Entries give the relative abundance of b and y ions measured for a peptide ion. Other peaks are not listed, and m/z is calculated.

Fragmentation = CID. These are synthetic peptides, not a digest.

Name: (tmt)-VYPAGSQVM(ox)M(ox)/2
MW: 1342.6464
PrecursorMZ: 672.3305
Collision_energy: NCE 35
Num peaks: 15
313.089 56 y2
329.239 16 b1
412.157 30 y3
492.302 95 b2
540.216 17 y4
627.248 62 y5
660.392 24 b4
684.269 13 y6
717.413 13 b5
804.445 24 b6
852.359 68 y8
932.504 40 b7
1015.422 17 y9
1031.572 100 b8
1178.608 24 b9

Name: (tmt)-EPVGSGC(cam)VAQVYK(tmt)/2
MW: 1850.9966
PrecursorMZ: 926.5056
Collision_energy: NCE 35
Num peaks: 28
359.213 59 b1
376.276 100 y1
456.266 3 b2
539.339 53 y2
555.334 18 b3
577.315 12 y8²⁺
612.355 9 b4
620.831 3 y9²⁺
638.407 38 y3
649.342 6 y10²⁺
699.387 21 b5
747.403 47 y12²⁺
756.409 3 b6
766.466 21 y4
837.503 32 y5
916.440 9 b7
936.572 12 y6
1015.508 12 b8
1086.545 12 b9
1096.602 12 y7
1153.624 18 y8
1214.604 21 b10
1240.656 12 y9
1297.677 41 y10
1313.672 21 b11
1396.746 9 y11
1476.735 85 b12
1493.798 74 y12

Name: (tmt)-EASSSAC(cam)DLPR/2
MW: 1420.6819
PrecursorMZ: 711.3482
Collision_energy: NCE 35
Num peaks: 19
272.172 4 y2
359.213 10 b1
385.256 50 y3
430.250 5 b2
500.283 2 y4
517.282 5 b3
604.314 6 b4
660.313 3 y5
691.346 5 b5
731.350 3 y6
762.383 5 b6
818.383 5 y7
905.415 5 y8
922.414 3 b7
992.447 10 y9
1037.441 100 b8
1063.484 14 y10
1150.525 21 b9
1247.578 3 b10

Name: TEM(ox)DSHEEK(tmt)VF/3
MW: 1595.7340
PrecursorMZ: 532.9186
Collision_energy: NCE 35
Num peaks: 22
166.086 9 y1
231.098 16 b2
265.155 6 y2
311.710 3 y3²⁺
359.129 3 b6²⁺
376.231 12 y4²⁺
378.133 3 b3
423.650 5 b7²⁺
440.753 6 y5²⁺
488.172 16 b8²⁺
493.160 11 b4
509.282 11 y6²⁺
552.798 23 y7²⁺
610.311 20 y8²⁺
622.413 6 y3
666.801 39 b9²⁺
683.829 100 y9²⁺
716.335 64 b10²⁺
717.251 12 b6
748.350 11 y10²⁺
751.455 2 y4
880.498 2 y5